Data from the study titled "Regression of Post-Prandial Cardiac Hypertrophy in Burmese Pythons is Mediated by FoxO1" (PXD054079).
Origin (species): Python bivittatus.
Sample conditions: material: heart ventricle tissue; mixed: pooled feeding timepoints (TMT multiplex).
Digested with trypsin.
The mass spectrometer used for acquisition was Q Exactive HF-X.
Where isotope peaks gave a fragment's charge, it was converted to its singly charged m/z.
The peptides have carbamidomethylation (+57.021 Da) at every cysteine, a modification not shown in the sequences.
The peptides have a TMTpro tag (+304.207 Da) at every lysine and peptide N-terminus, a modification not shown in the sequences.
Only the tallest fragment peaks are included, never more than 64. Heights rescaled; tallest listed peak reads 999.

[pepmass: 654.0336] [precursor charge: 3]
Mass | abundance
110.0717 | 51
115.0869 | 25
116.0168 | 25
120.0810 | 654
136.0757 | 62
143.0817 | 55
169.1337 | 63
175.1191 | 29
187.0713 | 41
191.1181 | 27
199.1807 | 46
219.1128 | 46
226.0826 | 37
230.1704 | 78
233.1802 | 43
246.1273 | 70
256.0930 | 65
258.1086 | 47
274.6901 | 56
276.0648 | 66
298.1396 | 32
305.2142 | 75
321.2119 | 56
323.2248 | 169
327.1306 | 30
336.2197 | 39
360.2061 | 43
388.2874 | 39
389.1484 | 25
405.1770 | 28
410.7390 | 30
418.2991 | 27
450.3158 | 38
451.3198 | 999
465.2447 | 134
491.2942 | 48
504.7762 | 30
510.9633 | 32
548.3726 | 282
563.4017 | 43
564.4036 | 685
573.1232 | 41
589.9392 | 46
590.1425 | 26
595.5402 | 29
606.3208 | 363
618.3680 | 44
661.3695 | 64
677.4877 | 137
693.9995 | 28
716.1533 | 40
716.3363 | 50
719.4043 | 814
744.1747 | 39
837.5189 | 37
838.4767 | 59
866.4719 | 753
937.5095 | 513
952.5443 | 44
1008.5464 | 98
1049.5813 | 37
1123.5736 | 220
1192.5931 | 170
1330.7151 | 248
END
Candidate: WDLFAADCLIK
ID confidence: 99%
Not ruled out: nothing close
PTMs: only the fixed ones
Formula: C79[13C]14H144N16[15N]4O23S
Backbone bonds with an ion: 10 of 10
From protein: D-ribitol-5-phosphate cytidylyltransferase (ISPD, A0A9F2WK17)
Position in protein: 253-263
Precursor neutral mass: 1959.079 Da
Fragment matches: 115.0869 is int. AA-CO, 120.0810 is immonium F, 143.0817 is int. AA, 187.0713 is int. AD, 191.1181 is int. FA-CO, 219.1128 is int. FA, 258.1086 is int. AAD, 276.0648 is int. DC, 305.2142 is whole tag, 389.1484 is int. DCL, 405.1770 is int. FAAD, 451.3198 is y1, 491.2942 is b1, 564.4036 is y2, 606.3208 is b2, 677.4877 is y3, 719.4043 is b3, 837.5189 is y4, 838.4767 is a4, 866.4719 is b4, 937.5095 is b5, 952.5443 is y5, 1008.5464 is b6, 1123.5736 is b7